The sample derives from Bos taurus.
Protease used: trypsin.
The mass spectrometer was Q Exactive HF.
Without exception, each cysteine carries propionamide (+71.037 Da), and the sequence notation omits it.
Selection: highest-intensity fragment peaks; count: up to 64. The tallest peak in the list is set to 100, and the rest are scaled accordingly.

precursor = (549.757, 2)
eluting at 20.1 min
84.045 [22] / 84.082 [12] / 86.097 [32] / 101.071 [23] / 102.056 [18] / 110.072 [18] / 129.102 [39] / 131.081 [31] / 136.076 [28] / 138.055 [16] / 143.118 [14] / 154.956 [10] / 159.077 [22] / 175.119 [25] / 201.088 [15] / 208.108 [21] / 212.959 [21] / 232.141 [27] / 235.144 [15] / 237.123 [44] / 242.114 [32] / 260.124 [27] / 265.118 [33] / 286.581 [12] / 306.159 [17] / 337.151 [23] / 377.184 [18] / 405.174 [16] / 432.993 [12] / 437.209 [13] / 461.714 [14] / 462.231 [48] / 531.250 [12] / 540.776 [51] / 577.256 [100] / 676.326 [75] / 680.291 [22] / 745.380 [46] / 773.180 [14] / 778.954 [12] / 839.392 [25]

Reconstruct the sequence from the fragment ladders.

Taking the precursor at m/z 549.757 with its charge of 2+, we get a neutral mass of 1097.499 Da.

y series, reading in from the C-terminus, initial value water plus a proton (19.018):
y1 175.119: +156.101 = R
y2 232.141: +57.022 = G
y4 462.231: +230.090 = a gap, perhaps E + T, or M + V
y5 577.256: +115.025 = a gap consistent with D
y6 676.326: +99.070 = V
y7 839.392: +163.066 = Y
Subtract the last y ion from the whole peptide (MH+): 259.11 = a gap, perhaps M + Q

b ions read from the N-terminal end; the starting point is a proton (1.007):
b2 159.077: +158.070 = a gap, perhaps A + S, or G + T
b3 260.124: +101.047 = T

These singly charged ions give only part of the sequence: [gap 158.070]TYV[gap 115.025][gap 230.090]GR.

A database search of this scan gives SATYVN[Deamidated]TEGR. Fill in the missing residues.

SA accounts for the 158.070 gap (calc. 158.069).
N[Deamidated] accounts for the 115.025 gap (calc. 115.027).
TE accounts for the 230.090 gap (calc. 230.090).
Peptide mass: 1097.499 Da (calculated).

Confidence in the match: 99%
Explained peaks:
175.119 y1
232.141 y2
462.231 y4
577.256 y5
676.326 y6
839.392 y7
159.077 b2
260.124 b3
461.714 y8-H2O^2
242.114 b3-H2O
405.174 b4-H2O
131.081 a2
237.123 int. TY-CO
265.118 int. TY
84.045 E-H2O immonium
102.056 E immonium
136.076 Y immonium